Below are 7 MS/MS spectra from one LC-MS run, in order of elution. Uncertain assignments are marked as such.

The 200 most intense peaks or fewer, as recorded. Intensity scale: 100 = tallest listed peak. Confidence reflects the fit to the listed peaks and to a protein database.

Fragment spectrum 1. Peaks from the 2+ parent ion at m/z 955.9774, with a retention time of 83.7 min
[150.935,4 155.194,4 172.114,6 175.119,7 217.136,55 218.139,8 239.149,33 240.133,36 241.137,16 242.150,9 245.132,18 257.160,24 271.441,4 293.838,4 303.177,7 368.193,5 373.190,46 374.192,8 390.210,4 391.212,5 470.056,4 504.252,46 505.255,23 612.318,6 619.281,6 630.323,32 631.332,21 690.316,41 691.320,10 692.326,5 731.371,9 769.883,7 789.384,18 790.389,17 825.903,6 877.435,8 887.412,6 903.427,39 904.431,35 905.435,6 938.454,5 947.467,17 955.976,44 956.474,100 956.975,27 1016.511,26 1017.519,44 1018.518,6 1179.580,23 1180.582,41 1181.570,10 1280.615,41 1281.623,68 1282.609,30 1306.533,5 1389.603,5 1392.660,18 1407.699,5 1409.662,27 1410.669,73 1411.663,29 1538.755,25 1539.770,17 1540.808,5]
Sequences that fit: {"MIQKETYLNVADNSGAR selected as M+1": 0.99}
Formula: C80H132N24O28S
Monoisotopic mass: 1908.9364 Da
Bonds covered: 14 of 16
Assigned peaks: 175.119 y1+; 303.177 y3+; 390.210 y4+; 504.252 y5+; 619.281 y6+; 690.316 y7+; 789.384 y8+; 903.427 y9+; 1016.511 y10+; 1179.580 y11+; 1280.615 y12+; 1409.662 y13+; 245.132 b2+; 373.190 b3+; 630.323 b5+; 731.371 b6+; 612.318 b5-H2O+; 217.136 a2+; 242.150 internal-IQ; 257.160 internal-QK; 218.139 a2+ M+1; 374.192 b3+ M+1; 505.255 y5+ M+1; 631.332 b5+ M+1; 691.320 y7+ M+1; 692.326 y7+ M+2; 790.389 y8+ M+1; 904.431 y9+ M+1; 905.435 y9+ M+2; 1017.519 y10+ M+1; 1018.518 y10+ M+2; 1180.582 y11+ M+1; 1281.623 y12+ M+1; 1410.669 y13+ M+1; 1411.663 y13+ M+2

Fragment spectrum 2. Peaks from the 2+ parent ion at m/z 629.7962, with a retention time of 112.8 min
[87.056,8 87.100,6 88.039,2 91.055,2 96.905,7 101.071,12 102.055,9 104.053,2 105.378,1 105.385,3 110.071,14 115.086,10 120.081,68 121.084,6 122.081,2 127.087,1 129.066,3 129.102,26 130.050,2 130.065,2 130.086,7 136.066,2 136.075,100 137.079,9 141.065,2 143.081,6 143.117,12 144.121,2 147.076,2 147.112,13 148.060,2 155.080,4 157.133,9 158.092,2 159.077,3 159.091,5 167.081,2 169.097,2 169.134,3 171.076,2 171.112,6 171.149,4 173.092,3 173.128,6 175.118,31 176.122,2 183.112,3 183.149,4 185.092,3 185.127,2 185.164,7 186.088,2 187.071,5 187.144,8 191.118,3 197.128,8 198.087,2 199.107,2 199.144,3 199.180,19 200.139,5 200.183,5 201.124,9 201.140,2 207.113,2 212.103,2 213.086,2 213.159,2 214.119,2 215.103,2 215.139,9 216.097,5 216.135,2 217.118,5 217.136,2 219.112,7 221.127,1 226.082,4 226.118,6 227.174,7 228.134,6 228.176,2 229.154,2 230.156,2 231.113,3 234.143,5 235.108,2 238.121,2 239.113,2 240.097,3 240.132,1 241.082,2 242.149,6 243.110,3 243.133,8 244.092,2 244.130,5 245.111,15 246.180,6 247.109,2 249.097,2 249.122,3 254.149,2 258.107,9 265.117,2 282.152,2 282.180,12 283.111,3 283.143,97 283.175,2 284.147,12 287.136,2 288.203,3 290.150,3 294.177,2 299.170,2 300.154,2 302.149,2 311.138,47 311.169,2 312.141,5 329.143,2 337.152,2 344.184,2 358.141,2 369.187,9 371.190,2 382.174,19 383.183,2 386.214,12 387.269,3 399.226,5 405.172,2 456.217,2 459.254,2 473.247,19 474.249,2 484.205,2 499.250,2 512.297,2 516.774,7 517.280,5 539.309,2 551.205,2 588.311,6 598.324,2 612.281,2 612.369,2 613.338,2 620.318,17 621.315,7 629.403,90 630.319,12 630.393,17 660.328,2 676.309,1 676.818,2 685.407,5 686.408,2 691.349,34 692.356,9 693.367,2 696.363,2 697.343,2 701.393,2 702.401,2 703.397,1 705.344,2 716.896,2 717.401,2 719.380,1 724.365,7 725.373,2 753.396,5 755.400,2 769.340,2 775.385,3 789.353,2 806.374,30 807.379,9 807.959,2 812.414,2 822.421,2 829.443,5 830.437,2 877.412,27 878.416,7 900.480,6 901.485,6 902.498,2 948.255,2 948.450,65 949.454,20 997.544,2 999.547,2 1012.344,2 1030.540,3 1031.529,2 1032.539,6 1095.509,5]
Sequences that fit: {"YFAADAFSPNR": 0.99}
Formula: C58H79N15O17
Monoisotopic mass: 1257.5778 Da
Bonds covered: 9 of 10
Assigned peaks: 175.118 y1+; 386.214 y3+; 473.247 y4+; 620.318 y5+; 691.349 y6+; 806.374 y7+; 877.412 y8+; 948.450 y9+; 1095.509 y10+; 311.138 b2+; 382.174 b3+; 158.092 y1-NH3+; 369.187 y3-NH3+; 456.217 y4-NH3+; 302.149 y5-NH3++; 789.353 y7-NH3+; 283.143 a2+; 115.086 internal-AA-CO; 143.081 internal-AA; 159.077 internal-AD-CO; 167.081 internal-SP-H2O; 185.092 internal-SP; 187.071 internal-AD; 191.118 internal-FA-CO; 207.113 internal-FS-CO; 212.103 internal-PN; 219.112 internal-FA; 235.108 internal-FS; 258.107 internal-AAD; 290.150 internal-FAA; 329.143 internal-AADA; 87.056 imm(N); 88.039 imm(D); 120.081 imm(F); 136.075 imm(Y); 121.084 imm(F) M+1; 137.079 imm(Y) M+1; 176.122 y1+ M+1; 284.147 a2+ M+1; 312.141 b2+ M+1; 474.249 y4+ M+1; 692.356 y6+ M+1; 807.379 y7+ M+1; 878.416 y8+ M+1; 949.454 y9+ M+1

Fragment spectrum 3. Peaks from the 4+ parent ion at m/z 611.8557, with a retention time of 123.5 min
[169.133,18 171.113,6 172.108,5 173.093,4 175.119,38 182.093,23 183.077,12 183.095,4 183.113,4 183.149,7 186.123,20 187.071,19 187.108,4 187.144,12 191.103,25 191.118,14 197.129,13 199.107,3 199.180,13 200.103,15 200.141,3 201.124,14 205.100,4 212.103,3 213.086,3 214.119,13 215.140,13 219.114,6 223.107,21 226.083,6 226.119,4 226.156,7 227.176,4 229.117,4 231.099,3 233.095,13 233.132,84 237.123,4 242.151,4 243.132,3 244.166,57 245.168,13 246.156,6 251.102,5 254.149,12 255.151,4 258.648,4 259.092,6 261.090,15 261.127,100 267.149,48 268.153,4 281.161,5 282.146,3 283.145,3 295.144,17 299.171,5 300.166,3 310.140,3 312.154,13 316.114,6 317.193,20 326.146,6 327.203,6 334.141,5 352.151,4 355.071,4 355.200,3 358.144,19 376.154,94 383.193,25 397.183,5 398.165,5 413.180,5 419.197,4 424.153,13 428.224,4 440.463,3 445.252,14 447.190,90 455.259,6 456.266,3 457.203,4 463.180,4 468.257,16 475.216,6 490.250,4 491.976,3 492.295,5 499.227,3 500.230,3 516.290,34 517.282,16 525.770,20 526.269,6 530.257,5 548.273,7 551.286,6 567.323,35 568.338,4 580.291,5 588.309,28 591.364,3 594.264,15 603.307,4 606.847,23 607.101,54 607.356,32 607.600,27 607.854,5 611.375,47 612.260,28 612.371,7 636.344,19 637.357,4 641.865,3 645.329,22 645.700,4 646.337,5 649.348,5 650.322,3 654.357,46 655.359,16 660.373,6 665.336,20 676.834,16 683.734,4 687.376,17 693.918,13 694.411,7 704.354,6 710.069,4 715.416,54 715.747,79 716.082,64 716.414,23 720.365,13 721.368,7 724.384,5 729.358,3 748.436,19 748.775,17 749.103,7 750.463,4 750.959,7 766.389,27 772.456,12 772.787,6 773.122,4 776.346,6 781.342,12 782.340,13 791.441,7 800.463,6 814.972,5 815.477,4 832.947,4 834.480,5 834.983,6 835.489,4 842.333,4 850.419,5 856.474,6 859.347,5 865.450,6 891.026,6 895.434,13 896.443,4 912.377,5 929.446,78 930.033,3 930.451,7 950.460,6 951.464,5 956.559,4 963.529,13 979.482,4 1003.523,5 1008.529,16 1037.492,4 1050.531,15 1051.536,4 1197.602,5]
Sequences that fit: {"QAVPLLRPERPLVGTGLEAQAAR selected as M+2": 0.90}
Formula: C107H184N34O31
Monoisotopic mass: 2441.3867 Da
Bonds covered: 9 of 22
Assigned peaks: 175.119 y1+; 246.156 y2+; 317.193 y3+; 445.252 y4+; 516.290 y5+; 258.648 y5++; 645.329 y6+; 641.865 y13++; 715.416 y20+++; 748.436 y21+++; 200.103 b2+; 299.171 b3+; 300.166 y3-NH3+; 428.224 y4-NH3+; 182.093 b2-H2O+; 183.077 b2-NH3+; 281.161 b3-H2O+; 282.146 b3-NH3+; 834.480 b16-NH3++; 891.026 b17-NH3++; 172.108 a2+; 606.847 p-H2O++++; 607.101 p-NH3++++; 183.095 b2-H2O+ M+1; 607.356 p-NH3++++ M+1; 646.337 y6+ M+1; 715.747 y20+++ M+1; 716.082 y20+++ M+2; 716.414 y20+++ M+3; 748.775 y21+++ M+1; 749.103 y21+++ M+2; 834.983 b16-NH3++ M+1; 835.489 b16-NH3++ M+2

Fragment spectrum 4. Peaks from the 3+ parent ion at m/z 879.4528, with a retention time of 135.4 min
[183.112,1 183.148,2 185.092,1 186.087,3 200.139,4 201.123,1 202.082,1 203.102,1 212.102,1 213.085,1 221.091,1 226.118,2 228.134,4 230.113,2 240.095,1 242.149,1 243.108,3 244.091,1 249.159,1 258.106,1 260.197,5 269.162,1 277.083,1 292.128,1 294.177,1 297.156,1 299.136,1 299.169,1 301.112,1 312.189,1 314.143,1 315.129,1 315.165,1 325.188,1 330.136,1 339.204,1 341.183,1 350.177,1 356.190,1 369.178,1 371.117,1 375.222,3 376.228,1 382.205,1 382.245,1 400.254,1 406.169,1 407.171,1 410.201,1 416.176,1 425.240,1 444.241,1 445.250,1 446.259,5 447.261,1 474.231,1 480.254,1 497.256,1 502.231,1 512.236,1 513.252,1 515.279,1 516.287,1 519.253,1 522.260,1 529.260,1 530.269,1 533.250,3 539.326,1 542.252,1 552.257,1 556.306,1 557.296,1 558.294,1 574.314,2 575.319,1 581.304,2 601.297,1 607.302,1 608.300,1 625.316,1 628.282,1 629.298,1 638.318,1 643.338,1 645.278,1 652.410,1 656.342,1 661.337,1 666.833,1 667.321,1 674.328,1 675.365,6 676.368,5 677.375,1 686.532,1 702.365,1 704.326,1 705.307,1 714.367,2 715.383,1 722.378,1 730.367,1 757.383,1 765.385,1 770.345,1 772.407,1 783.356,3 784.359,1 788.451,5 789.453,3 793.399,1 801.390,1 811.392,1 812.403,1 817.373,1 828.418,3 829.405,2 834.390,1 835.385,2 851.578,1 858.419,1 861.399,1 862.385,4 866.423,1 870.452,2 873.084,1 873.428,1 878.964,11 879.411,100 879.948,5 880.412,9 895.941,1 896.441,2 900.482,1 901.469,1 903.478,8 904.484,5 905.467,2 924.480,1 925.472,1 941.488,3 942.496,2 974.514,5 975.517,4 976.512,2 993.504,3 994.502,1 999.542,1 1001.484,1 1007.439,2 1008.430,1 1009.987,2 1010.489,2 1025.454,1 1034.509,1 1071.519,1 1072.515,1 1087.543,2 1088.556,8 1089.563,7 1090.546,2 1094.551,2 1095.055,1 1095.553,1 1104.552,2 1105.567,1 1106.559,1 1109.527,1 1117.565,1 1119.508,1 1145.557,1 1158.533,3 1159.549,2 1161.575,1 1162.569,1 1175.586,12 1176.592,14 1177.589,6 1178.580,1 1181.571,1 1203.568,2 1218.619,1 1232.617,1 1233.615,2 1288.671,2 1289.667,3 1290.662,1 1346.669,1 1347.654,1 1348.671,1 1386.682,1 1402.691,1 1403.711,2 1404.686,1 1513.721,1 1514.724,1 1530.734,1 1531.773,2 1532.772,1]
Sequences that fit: {"GTKLDQANLYGANLSNADLTQADLK selected as M+2": 0.65, "GTKLDQANLYGAN(deam)LSNADLTQADLK selected as M+1": 0.35}
Assigned peaks under the best match: 260.197 y2+; 375.222 y3+; 446.259 y4+; 574.314 y5+; 675.365 y6+; 788.451 y7+; 903.478 y8+; 974.514 y9+; 1088.556 y10+; 1175.586 y11+; 1288.671 y12+; 1402.691 y13+; 400.254 b4+; 515.279 b5+; 643.338 b6+; 714.367 b7+; 828.418 b8+; 941.488 b9+; 1104.552 b10+; 1161.575 b11+; 581.304 b11++; 1232.617 b12+; 1346.669 b13+; 730.367 b14++; 866.423 b17++; 556.306 y5-H2O+; 557.296 y5-NH3+; 1071.519 y10-NH3+; 1513.721 y15-NH3+; 757.383 y15-NH3++; 1109.527 y21-NH3++; 269.162 b3-H2O+; 382.245 b4-H2O+; 625.316 b6-H2O+; 811.392 b8-NH3+; 924.480 b9-NH3+; 1087.543 b10-NH3+; 765.385 b15-NH3++; 183.112 internal-LS-H2O; 186.087 internal-AN; 200.139 internal-NL-CO; 201.123 internal-LS; 202.082 internal-SN; 212.102 internal-TQ-H2O; 221.091 internal-YG; 228.134 internal-NL; 230.113 internal-TQ; 243.108 internal-GAN; 244.091 internal-DQ; 292.128 internal-YGA; 297.156 internal-NLS-H2O; 299.169 internal-ANL; 301.112 internal-NAD; 314.143 internal-QAN; 315.129 internal-DQA; 315.165 internal-NLS; 356.190 internal-GANL; 406.169 internal-YGAN; 416.176 internal-TQAD; 376.228 y3+ M+1; 407.171 internal-YGAN M+1; 447.261 y4+ M+1; 516.287 b5+ M+1; 575.319 y5+ M+1; 676.368 y6+ M+1; 677.375 y6+ M+2; 789.453 y7+ M+1; 904.484 y8+ M+1; 942.496 b9+ M+1; 975.517 y9+ M+1; 976.512 y9+ M+2; 1072.515 y10-NH3+ M+1; 1089.563 y10+ M+1; 1162.569 b11+ M+1; 1176.592 y11+ M+1; 1177.589 y11+ M+2; 1233.615 b12+ M+1; 1289.667 y12+ M+1; 1290.662 y12+ M+2; 1514.724 y15-NH3+ M+1

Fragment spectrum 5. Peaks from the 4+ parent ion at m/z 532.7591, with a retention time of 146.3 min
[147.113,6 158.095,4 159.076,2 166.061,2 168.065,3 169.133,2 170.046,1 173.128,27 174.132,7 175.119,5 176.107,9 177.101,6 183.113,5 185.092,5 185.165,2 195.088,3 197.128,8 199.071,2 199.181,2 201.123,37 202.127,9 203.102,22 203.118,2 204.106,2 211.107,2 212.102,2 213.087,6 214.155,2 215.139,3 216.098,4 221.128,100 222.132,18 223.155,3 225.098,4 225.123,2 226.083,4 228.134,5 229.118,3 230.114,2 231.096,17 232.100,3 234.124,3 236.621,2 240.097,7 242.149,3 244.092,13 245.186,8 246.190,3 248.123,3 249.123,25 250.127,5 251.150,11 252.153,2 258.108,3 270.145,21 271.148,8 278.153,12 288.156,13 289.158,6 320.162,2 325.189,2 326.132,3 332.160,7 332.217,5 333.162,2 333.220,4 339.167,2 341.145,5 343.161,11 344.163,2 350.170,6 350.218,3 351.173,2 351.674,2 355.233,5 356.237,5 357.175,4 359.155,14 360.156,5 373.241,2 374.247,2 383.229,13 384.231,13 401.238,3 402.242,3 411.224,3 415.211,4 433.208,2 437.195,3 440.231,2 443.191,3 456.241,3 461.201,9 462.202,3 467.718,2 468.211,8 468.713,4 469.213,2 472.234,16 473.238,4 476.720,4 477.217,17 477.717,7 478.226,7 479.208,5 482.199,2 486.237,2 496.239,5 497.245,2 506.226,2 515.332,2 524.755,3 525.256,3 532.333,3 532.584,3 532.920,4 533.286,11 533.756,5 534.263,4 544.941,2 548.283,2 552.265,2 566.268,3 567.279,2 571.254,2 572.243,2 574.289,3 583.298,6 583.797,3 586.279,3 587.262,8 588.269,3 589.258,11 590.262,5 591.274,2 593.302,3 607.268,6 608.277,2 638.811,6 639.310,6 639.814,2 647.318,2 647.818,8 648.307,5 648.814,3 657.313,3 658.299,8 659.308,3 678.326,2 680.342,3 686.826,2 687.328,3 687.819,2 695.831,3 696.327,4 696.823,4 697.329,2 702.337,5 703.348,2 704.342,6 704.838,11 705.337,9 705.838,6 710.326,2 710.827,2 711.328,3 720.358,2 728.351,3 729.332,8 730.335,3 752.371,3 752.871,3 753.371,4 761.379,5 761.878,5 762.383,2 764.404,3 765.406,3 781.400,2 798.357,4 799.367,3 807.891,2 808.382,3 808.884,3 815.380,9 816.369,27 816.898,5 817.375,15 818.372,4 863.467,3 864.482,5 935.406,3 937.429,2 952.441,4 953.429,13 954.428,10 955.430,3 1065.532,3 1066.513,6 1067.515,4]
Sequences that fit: {"TFTEQLNEVLQN(-nh3)AANGHMK": 0.45, "TFTEQLNEVLQ(-nh3)NAANGHMK": 0.25, "something unlisted": 0.30}
Assigned peaks under the best match: 147.113 y1+; 278.153 y2+; 415.211 y3+; 472.234 y4+; 236.621 y4++; 586.279 y5+; 657.313 y6+; 728.351 y7+; 953.429 y9+; 477.217 y9++; 1066.513 y10+; 583.298 y11++; 647.818 y12++; 704.838 y13++; 761.379 y14++; 249.123 b2+; 350.170 b3+; 479.208 b4+; 607.268 b5+; 720.358 b6+; 711.328 y7-NH3+; 638.811 y12-H2O++; 695.831 y13-H2O++; 696.327 y13-NH3++; 752.371 y14-H2O++; 752.871 y14-NH3++; 816.898 y15-NH3++; 332.160 b3-H2O+; 461.201 b4-H2O+; 589.258 b5-H2O+; 702.337 b6-H2O+; 221.128 a2+; 240.097 internal-N(-nh3)AA; 339.167 internal-LQN(-nh3); 341.145 internal-TEQ-H2O; 343.161 internal-NEV; 357.175 internal-LNE; 359.155 internal-TEQ; 506.226 internal-FTEQ; 222.132 a2+ M+1; 250.127 b2+ M+1; 333.162 b3-H2O+ M+1; 344.163 internal-NEV M+1; 351.173 b3+ M+1; 360.156 internal-TEQ M+1; 462.202 b4-H2O+ M+1; 473.238 y4+ M+1; 477.717 y9++ M+1; 583.797 y11++ M+1; 590.262 b5-H2O+ M+1; 608.277 b5+ M+1; 639.310 y12-H2O++ M+1; 639.814 y12-H2O++ M+2; 696.823 y13-NH3++ M+1; 697.329 y13-NH3++ M+2; 705.337 y13++ M+1; 705.838 y13++ M+2; 753.371 y14-NH3++ M+1; 761.878 y14++ M+1; 762.383 y14++ M+2; 954.428 y9+ M+1; 955.430 y9+ M+2; 1067.515 y10+ M+1

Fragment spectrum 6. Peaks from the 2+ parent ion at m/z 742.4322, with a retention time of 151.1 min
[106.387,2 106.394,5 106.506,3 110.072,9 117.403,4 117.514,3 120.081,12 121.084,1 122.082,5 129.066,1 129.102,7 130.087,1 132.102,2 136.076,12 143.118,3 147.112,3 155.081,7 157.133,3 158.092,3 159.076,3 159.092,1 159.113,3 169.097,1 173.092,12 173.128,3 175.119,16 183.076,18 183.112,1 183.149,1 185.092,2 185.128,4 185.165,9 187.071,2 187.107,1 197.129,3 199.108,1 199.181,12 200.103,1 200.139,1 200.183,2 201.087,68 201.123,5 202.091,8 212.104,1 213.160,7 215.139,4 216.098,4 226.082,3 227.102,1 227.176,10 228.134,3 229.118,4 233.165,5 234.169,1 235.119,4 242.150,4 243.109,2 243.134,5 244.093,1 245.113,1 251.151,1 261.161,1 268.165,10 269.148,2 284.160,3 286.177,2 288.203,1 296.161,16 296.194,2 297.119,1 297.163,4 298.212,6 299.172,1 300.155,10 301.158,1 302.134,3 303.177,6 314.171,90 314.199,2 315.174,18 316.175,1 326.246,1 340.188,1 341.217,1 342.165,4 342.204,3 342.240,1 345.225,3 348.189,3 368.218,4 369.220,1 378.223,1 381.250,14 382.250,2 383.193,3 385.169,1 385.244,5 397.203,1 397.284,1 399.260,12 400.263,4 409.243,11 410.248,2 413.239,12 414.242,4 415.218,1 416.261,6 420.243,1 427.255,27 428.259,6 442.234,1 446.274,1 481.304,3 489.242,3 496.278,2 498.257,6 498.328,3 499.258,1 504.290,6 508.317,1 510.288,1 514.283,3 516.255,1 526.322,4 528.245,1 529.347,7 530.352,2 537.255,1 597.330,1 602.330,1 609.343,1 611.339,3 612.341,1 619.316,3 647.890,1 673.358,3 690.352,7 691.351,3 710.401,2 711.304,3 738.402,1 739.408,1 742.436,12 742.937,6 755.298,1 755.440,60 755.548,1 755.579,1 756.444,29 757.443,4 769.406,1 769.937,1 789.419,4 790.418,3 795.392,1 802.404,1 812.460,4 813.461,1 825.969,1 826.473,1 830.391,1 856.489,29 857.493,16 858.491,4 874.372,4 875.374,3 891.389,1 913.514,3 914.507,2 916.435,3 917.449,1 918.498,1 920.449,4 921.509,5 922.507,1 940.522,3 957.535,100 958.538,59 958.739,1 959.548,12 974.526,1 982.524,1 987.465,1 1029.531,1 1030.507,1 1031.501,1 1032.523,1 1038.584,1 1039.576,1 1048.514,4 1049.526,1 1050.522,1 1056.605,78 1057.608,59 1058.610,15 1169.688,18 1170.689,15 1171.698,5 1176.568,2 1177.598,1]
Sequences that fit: {"EALIVTTPEIAAVR selected as M+1": 0.99}
Formula: C66H115N17O21
Monoisotopic mass: 1481.8453 Da
Bonds covered: 10 of 13
Assigned peaks: 175.119 y1+; 345.225 y3+; 416.261 y4+; 529.347 y5+; 755.440 y7+; 378.223 y7++; 856.489 y8+; 957.535 y9+; 1056.605 y10+; 1169.688 y11+; 201.087 b2+; 314.171 b3+; 427.255 b4+; 526.322 b5+; 158.092 y1-NH3+; 1039.576 y10-NH3+; 183.076 b2-H2O+; 296.161 b3-H2O+; 409.243 b4-H2O+; 508.317 b5-H2O+; 710.401 b7-H2O+; 173.092 a2+; 286.177 a3+; 399.260 a4+; 498.328 a5+; 157.133 internal-AL-CO; 173.128 internal-VT-CO; 183.112 internal-VT-H2O; 185.128 internal-AL; 185.165 internal-IV-CO; 199.108 internal-TP; 199.181 internal-LI-CO; 201.123 internal-VT; 213.160 internal-IV; 215.139 internal-EI-CO; 227.102 internal-PE; 227.176 internal-LI; 242.150 internal-AAV; 243.134 internal-EI; 298.212 internal-ALI; 300.155 internal-TTP; 326.246 internal-LIV; 340.188 internal-PEI; 397.284 internal-ALIV; 200.183 internal-LI-CO M+1; 202.091 b2+ M+1; 297.163 b3-H2O+ M+1; 301.158 internal-TTP M+1; 315.174 b3+ M+1; 316.175 b3+ M+2; 400.263 a4+ M+1; 410.248 b4-H2O+ M+1; 428.259 b4+ M+1; 530.352 y5+ M+1; 756.444 y7+ M+1; 757.443 y7+ M+2; 857.493 y8+ M+1; 858.491 y8+ M+2; 958.538 y9+ M+1; 959.548 y9+ M+2; 1057.608 y10+ M+1; 1058.610 y10+ M+2; 1170.689 y11+ M+1; 1171.698 y11+ M+2

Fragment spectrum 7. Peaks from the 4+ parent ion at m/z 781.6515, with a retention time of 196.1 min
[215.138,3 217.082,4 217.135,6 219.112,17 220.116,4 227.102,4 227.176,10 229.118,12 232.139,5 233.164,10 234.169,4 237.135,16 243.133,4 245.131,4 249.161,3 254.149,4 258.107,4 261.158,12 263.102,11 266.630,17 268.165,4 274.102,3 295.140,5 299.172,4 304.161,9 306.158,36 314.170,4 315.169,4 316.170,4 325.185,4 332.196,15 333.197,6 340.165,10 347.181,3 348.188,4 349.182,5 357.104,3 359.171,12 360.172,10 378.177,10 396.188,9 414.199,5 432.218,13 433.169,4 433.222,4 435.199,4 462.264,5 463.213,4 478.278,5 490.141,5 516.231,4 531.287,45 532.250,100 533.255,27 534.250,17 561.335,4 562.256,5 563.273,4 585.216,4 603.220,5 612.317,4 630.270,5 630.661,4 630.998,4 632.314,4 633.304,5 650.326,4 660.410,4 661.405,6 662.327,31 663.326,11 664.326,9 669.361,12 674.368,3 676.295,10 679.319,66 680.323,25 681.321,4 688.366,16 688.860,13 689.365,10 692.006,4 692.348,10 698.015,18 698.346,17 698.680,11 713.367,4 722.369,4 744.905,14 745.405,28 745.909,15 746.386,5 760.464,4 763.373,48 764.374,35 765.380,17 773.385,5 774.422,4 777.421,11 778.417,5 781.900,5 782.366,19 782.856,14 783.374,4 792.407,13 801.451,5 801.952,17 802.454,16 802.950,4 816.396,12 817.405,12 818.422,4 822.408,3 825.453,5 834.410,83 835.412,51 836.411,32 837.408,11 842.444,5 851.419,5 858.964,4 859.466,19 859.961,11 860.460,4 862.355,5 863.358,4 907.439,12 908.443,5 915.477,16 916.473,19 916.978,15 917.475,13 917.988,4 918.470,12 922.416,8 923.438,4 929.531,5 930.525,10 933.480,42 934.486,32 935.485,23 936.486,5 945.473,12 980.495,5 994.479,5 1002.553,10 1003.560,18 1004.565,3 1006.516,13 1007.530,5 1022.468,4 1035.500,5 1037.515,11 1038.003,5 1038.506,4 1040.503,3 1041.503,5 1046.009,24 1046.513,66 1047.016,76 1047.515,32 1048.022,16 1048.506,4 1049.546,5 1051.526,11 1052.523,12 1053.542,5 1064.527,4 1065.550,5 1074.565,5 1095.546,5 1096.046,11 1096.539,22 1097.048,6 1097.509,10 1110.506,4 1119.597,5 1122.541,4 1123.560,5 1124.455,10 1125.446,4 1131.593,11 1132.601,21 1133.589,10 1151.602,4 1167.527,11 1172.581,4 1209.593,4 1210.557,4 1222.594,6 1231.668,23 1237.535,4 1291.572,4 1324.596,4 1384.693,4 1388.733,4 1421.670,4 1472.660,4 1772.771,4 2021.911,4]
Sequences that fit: {"HVQIALDHHPNIIIDDGSDVVATMVQER selected as M+1": 0.99}
Formula: C134H216N40O44S
Monoisotopic mass: 3121.5615 Da
Bonds covered: 16 of 27
Assigned peaks: 304.161 y2+; 432.218 y3+; 531.287 y4+; 662.327 y5+; 763.373 y6+; 834.410 y7+; 933.480 y8+; 237.135 b2+; 478.278 b4+; 777.421 b7+; 688.366 b12++; 744.905 b13++; 801.451 b14++; 858.964 b15++; 916.473 b16++; 1046.009 b19++; 1095.546 b20++; 816.396 y7-H2O+; 915.477 y8-H2O+; 1096.046 y20-H2O++; 1096.539 y20-NH3++; 347.181 b3-H2O+; 314.170 internal-DVV; 325.185 internal-PNI; 359.171 internal-MVQ; 433.222 y3+ M+1; 663.326 y5+ M+1; 664.326 y5+ M+2; 745.405 b13++ M+1; 745.909 b13++ M+2; 764.374 y6+ M+1; 765.380 y6+ M+2; 801.952 b14++ M+1; 802.454 b14++ M+2; 802.950 b14++ M+3; 817.405 y7-H2O+ M+1; 835.412 y7+ M+1; 836.411 y7+ M+2; 837.408 y7+ M+3; 859.466 b15++ M+1; 859.961 b15++ M+2; 860.460 b15++ M+3; 916.978 b16++ M+1; 917.475 b16++ M+2; 934.486 y8+ M+1; 935.485 y8+ M+2; 936.486 y8+ M+3; 1046.513 b19++ M+1; 1047.016 b19++ M+2; 1047.515 b19++ M+3; 1097.048 y20-NH3++ M+1

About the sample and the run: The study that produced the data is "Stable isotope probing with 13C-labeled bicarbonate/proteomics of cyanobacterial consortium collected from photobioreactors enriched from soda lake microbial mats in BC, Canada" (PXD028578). Cell pellets lysed in SDT buffer with bead beating and heating; FASP tryptic digestion; nanoLC on 50 cm PepMap C18 column, 260 min gradient, Q Exactive Plus Orbitrap; 13C/12C of peptides by Calis-p. Sample conditions: organism: cyanobacterial consortium (Candidatus Phormidium alkaliphilum with heterotrophic bacteria); material: cell pellet; treatment: 13C-bicarbonate (2% 13C); setting: stirred photobioreactor, 16:8 h light:dark. The proteins underwent trypsin digestion. Fragmentation method: HCD.